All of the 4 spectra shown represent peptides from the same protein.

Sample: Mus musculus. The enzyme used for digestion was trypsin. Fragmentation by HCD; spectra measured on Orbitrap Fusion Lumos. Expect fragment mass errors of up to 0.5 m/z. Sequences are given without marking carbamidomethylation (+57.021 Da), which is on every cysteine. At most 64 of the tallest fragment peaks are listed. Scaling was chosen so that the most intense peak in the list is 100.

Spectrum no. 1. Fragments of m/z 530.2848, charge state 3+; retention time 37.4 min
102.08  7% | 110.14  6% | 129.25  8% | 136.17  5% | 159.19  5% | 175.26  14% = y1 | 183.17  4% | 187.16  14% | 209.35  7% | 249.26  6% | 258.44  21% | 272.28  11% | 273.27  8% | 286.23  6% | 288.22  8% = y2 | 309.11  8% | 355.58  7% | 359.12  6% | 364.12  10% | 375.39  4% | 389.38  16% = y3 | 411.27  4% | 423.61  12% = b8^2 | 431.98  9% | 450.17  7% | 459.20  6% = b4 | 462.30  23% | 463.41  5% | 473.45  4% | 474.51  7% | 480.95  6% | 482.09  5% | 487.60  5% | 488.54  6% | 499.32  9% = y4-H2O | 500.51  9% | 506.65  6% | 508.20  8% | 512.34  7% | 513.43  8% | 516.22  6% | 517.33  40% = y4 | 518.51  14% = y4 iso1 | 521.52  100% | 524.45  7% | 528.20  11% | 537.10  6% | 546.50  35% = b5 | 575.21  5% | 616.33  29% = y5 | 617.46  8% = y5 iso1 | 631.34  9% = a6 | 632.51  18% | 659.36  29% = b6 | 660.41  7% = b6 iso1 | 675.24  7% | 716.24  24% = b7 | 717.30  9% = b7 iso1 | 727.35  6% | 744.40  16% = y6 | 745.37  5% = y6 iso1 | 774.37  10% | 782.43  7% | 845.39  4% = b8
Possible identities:
  RQSSSLGEQVQTLR | secure

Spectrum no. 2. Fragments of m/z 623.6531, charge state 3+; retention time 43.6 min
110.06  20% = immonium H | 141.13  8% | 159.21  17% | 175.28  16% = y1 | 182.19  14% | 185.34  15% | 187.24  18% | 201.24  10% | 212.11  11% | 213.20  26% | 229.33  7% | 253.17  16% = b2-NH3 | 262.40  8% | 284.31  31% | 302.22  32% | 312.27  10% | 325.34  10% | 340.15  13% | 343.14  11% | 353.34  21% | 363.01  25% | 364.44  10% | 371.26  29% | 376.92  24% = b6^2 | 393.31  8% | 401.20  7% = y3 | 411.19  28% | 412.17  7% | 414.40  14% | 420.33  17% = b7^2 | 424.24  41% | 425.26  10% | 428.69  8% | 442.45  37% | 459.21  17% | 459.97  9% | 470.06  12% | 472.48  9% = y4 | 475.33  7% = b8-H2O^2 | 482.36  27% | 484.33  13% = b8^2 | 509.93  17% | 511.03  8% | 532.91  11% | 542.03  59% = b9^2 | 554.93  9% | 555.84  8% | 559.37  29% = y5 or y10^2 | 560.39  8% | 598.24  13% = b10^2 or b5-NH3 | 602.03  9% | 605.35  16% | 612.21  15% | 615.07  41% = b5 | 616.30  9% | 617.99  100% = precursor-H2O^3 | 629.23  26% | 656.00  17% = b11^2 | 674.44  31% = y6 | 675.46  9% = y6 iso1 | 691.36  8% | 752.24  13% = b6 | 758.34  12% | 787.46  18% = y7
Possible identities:
  LRDTEHSQDLDSALLR | secure

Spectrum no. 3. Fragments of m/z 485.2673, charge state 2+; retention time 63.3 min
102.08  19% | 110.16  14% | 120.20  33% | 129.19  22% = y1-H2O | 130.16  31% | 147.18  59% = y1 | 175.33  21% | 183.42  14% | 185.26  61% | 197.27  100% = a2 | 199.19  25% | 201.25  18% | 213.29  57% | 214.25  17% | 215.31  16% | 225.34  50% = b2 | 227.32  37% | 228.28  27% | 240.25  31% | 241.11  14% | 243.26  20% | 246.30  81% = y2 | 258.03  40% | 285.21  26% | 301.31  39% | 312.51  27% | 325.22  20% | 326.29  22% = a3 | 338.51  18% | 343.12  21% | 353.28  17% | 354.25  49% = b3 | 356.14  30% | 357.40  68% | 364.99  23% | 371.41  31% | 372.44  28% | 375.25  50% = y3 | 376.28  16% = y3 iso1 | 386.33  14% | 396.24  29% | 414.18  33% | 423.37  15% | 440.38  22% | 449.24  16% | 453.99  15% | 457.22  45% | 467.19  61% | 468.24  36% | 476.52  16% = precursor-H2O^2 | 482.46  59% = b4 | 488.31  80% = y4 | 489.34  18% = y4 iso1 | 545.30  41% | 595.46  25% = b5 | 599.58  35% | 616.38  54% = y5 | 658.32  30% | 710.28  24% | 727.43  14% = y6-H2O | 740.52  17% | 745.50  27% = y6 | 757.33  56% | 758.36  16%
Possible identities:
  (pyro)-QLEQLEVK | secure

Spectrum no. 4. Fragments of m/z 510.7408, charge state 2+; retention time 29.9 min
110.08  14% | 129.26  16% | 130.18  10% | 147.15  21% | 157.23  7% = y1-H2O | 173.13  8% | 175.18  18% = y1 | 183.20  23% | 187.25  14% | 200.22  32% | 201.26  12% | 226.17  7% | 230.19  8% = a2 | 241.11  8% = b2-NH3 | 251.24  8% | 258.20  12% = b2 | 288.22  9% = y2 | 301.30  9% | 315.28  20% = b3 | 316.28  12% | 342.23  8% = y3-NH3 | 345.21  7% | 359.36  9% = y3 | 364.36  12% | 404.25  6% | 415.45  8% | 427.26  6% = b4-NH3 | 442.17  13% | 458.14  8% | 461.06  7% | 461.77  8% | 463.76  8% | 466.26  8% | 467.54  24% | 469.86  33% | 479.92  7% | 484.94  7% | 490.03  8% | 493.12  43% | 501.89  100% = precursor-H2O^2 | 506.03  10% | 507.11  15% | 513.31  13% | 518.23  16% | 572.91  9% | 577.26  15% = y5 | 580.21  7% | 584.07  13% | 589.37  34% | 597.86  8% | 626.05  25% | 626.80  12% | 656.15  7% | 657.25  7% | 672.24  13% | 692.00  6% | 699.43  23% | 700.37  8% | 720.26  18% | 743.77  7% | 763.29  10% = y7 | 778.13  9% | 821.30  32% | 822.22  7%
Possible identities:
  QEGEAM(ox)ALR | secure

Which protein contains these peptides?
Rootletin (Crocc, Q8CJ40).